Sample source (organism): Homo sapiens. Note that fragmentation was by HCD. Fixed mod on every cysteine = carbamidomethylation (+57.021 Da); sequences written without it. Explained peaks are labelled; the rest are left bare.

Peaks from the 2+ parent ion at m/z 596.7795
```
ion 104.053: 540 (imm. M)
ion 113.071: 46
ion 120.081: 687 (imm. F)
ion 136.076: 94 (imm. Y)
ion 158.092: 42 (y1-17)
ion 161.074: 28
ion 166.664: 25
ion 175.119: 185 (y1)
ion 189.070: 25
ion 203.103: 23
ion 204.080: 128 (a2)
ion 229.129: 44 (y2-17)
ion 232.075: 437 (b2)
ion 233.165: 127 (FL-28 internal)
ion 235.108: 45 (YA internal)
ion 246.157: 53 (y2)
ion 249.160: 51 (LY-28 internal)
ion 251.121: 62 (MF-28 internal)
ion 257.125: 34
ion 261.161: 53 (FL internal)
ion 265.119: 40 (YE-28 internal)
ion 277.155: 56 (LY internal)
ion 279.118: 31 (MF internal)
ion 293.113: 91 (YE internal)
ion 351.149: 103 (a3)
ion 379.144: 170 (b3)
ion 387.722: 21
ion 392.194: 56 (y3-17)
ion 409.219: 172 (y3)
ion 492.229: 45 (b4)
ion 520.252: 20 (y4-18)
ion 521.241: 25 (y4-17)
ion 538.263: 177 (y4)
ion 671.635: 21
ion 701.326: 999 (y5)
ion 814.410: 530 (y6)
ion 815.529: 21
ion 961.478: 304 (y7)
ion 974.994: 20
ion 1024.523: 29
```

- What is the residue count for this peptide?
  9 amino acid residues.

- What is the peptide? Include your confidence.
  (carb)-GMFLYEYAR (high, 99%)

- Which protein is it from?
  Albumin (ALB, P02768), residues 352 to 360.

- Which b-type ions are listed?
  b2, b3 and b4.

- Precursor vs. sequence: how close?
  Error in ppm: +5.2 (calculated m/z 596.7764).